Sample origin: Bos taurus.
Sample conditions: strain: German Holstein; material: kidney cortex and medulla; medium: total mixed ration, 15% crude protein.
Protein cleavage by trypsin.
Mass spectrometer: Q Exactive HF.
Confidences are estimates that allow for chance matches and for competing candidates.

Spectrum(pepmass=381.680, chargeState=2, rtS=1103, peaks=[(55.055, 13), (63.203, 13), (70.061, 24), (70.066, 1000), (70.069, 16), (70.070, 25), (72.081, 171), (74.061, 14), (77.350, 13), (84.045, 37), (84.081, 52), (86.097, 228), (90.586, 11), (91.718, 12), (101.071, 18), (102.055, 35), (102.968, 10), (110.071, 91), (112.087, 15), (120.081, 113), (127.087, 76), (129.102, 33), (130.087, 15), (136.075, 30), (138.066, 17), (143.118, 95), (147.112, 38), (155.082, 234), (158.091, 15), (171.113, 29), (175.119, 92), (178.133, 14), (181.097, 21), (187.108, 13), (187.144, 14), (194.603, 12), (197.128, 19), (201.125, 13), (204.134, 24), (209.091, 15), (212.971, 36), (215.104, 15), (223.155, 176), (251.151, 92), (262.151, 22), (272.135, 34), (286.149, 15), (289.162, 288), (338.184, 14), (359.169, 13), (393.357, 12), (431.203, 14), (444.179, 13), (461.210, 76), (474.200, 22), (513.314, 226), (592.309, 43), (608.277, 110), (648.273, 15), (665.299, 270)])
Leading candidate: PGFGDNR
Match probability: 0.99
Monoisotopic mass: 761.3457 Da
Backbone bonds with an ion: 6 of 6
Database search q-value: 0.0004
Taxon: Bos taurus
Measured neutral mass: 761.345 Da
Ion assignments:
P immonium: 70.066
y_2: 289.162
y_6: 665.299
b_2: 155.082
F immonium: 120.081
y_5: 608.277
y_1: 175.119
a_2: 127.087
y_4: 461.210
y_2-NH3: 272.135
b_5: 474.200
R-NH3 immonium: 112.087
y_1-NH3: 158.091
y_6-NH3: 648.273
y_4-NH3: 444.179
b_4: 359.169